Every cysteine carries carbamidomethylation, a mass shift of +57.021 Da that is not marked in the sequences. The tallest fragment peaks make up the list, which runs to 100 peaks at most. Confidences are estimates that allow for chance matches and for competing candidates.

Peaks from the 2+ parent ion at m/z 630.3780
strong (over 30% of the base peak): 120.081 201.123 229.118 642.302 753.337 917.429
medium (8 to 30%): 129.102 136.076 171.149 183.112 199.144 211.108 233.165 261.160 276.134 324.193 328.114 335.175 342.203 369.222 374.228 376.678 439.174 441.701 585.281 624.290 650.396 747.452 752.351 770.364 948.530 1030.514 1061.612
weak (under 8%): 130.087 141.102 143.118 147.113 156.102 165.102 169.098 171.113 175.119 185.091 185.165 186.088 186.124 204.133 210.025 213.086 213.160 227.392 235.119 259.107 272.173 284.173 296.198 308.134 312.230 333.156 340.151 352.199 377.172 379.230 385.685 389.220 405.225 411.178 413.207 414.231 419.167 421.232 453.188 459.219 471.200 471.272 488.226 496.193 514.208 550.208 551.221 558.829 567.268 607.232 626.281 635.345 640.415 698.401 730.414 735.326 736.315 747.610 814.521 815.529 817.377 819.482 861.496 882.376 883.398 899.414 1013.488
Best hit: VVLSNPPALPPR
Match probability: 90%
Formula: C58H98N16O15 | Theoretical neutral mass: 1258.7398 Da | Intensity explained: 12% | Bond coverage: 8 of 11 | Protein match: Arylamine N-acetyltransferase (nhoA, P77567) | Protein's organism: Escherichia coli | Measured neutral mass: 1258.741 Da | Residues the ladder does not order: P7-L9
Fragment assignments: 171.149 is a2+ | 175.119 is y1+ | 199.144 is b2+ | 272.173 is y2+ | 312.230 is b3+ | 352.199 is y3-NH3+ | 369.222 is y3+ | 374.228 is y7++ | 650.396 is y6+ | 730.414 is y7-NH3+ | 747.452 is y7+ | 861.496 is y8+ | 948.530 is y9+ | 1061.612 is y10+

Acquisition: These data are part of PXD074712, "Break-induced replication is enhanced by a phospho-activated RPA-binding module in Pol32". Species listed for the study: Escherichia coli and Saccharomyces cerevisiae. The sample: material: recombinant Trx-Pol32 RBM (aa 248-264) fusion protein expressed in E. coli; treatment: in vitro kinase reaction with TAP-tagged Cdc7. Peptides were produced with trypsin as the protease. Peptides were fragmented with HCD and the spectra were recorded on Orbitrap Exploris 480.